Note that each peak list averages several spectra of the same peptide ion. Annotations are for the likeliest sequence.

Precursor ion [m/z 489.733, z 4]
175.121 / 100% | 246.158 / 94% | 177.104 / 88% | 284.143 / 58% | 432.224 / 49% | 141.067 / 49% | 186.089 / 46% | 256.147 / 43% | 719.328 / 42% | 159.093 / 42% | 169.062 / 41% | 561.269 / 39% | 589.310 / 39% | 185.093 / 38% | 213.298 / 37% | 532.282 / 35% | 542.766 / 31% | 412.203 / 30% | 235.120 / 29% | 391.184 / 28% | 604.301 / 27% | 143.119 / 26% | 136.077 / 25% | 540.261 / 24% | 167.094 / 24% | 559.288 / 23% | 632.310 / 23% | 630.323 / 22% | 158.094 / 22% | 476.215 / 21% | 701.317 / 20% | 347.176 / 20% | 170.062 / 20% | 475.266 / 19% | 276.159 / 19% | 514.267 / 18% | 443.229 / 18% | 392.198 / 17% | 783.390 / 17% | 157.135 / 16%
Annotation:
mz,ion
158.094,a2
159.093,y4(3+)
169.062,b2-NH3
175.121,y1
186.089,b2
347.176,internal QFA
392.198,y6(2+)
412.203,internal PWQ
475.266,y4
476.215,internal QFAE
540.261,internal PWQQ
542.766,y9(2+)
589.310,y5
783.390,y6
Best hit: ANPWQQFAETH[+57.0215]NKGDR (90%)
Mods: carbamidomethylation on H11 | Calculated monoisotopic mass: 1954.9034 Da | Matched intensity: 34% | Bonds covered: 6 of 15 | Protein match: Small ribosomal subunit protein bS1 (rpsA, P0AG67) | Residues: 351-366

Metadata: This one is from Escherichia coli. Which fragmentation method? HCD.